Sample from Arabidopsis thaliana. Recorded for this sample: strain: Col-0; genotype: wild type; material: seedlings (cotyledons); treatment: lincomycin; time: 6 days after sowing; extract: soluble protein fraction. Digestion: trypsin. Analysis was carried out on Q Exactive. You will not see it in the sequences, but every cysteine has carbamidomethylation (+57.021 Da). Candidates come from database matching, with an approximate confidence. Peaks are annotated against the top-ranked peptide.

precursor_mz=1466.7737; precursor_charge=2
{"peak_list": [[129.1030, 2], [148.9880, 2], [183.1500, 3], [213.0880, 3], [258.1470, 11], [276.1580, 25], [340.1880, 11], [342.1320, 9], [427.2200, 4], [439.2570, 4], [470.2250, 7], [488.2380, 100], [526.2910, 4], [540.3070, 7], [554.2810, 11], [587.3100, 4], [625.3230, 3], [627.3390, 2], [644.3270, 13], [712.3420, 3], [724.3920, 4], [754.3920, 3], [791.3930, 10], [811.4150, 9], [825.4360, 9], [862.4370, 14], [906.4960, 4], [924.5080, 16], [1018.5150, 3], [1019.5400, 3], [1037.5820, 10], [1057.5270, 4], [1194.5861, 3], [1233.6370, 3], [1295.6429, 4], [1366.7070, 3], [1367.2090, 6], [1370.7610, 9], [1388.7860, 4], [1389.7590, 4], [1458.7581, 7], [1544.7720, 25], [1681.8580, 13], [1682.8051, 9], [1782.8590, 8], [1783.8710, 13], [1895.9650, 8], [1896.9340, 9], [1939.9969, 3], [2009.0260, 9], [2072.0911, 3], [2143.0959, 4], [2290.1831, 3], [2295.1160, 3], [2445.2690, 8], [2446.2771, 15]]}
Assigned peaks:
mz,ion
129.1030,y1-H2O
213.0880,internal-PD
258.1470,y2-H2O
276.1580,y2
340.1880,internal-PIE
342.1320,internal-PDE
427.2200,internal-SPIE
439.2570,internal-PIEV
470.2250,y4-H2O
488.2380,y4
540.3070,b5
554.2810,internal-PIEVD
587.3100,y5
625.3230,internal-PIEVDA
644.3270,y6
754.3920,b7
791.3930,y7
825.4360,b8
862.4370,y8
906.4960,b9-H2O
924.5080,b9
1018.5150,y10
1037.5820,b10
1366.7070,y26(2+)
1367.2090,y26(2+) iso1
1370.7610,b13-H2O
1388.7860,b13
1544.7720,y15
1782.8590,y17
1783.8710,y17 iso1
1895.9650,y18
2009.0260,y19
2445.2690,b24
2446.2771,b24 iso1
Peptide: ISPIEVDAVLLTHPDVSQGVAFGVPDEK [confident, 98%]
Elemental formula: C132H210N32O43
Precursor mass error: +3.4 ppm
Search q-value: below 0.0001
Neutral mass: 2931.533 Da
Residues the ladder does not order: I1-S2, P3-E5, V6-D7, T12-H13, P14-Q18, G19-V20, P25-D26, E27-K28